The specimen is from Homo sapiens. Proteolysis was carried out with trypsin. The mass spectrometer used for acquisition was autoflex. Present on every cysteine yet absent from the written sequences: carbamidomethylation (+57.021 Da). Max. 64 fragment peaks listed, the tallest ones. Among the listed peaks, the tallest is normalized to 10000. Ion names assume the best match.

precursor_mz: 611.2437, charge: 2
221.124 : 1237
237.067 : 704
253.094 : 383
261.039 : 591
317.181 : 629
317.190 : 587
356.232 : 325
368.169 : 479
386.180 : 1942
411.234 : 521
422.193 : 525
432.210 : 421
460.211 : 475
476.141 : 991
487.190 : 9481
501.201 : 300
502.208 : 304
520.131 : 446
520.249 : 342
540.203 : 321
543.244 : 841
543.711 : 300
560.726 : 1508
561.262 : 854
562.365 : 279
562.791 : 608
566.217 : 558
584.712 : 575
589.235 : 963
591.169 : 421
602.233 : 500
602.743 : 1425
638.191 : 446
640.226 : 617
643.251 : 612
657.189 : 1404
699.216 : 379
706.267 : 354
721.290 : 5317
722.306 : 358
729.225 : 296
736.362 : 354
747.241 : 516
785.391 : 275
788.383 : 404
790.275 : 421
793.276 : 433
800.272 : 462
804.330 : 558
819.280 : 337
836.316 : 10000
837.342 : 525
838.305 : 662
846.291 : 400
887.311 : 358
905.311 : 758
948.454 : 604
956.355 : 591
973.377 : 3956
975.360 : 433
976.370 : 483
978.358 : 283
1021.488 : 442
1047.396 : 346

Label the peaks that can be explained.
y3 +AAR	317.190
y5 +ED	561.262
y6 +C	721.290
y7 +D	836.316
y8 +H	973.377
y8²⁺	487.190
y9²⁺ +F	560.726
b3 +TFH	386.180
b4 +D	501.201
b6 +CE	790.275
b7 +D	905.311
b9 +AA	1047.396
y5-H2O	543.244
y7-NH3	819.280
y8-NH3	956.355
b3-H2O	368.169
a2	221.124
p-NH3²⁺	602.743
internal-HD	253.094
internal-CEDA	476.141
internal-DCED	520.131

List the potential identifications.
TFHDCEDAAR
Confidence: 99%
Competing matches: n/a

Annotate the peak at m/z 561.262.
m/z 561.262 is y5: the last 5 residues (EDAAR), charge 1+.

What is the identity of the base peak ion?
Ion y7 is the peak at m/z 836.316: the last 7 residues (DCEDAAR), charge 1+.